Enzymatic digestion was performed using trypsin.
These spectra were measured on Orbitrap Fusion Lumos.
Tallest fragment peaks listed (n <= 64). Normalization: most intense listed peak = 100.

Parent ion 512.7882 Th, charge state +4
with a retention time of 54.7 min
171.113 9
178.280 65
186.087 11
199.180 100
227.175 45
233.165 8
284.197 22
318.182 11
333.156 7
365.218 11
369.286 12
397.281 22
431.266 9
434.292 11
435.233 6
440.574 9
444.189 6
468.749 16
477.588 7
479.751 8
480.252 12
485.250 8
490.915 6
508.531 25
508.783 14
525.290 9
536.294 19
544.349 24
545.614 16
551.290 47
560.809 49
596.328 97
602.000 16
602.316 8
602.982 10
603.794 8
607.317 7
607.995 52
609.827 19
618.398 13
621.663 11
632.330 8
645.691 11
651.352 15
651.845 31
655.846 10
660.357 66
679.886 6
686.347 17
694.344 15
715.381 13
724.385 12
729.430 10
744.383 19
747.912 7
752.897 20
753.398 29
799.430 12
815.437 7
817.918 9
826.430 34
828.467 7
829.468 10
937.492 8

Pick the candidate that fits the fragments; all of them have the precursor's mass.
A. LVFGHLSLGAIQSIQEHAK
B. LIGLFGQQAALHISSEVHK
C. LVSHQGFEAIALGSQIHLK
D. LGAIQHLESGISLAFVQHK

(B)

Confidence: firm
Fragment annotation: int(IG) at 171.113, int(GQ) at 186.087, a2 at 199.180, b2 at 227.175, b3 at 284.197, int(GLF) at 318.182, int(FGQ) at 333.156, a4 at 369.286, b4 at 397.281, int(IGLF) at 431.266, y12^3 at 440.574, y8^2 at 468.749, prec-NH3^4 at 508.531, prec-NH3^4+i at 508.783, y9^2 at 525.290, b5 at 544.349, y15^3 at 551.290, y10^2 at 560.809, y11^2 at 596.328, y17^3 at 607.995, y18^3 at 645.691, y12-H2O^2 at 651.352, y12-NH3^2 at 651.845, y12^2 at 660.357, y6 at 686.347, y13-H2O^2 at 715.381, y13^2 at 724.385, b7 at 729.430, y14-NH3^2 at 744.383, y14^2 at 752.897, y14^2+i at 753.398, y7 at 799.430, y15-NH3^2 at 817.918, y15^2 at 826.430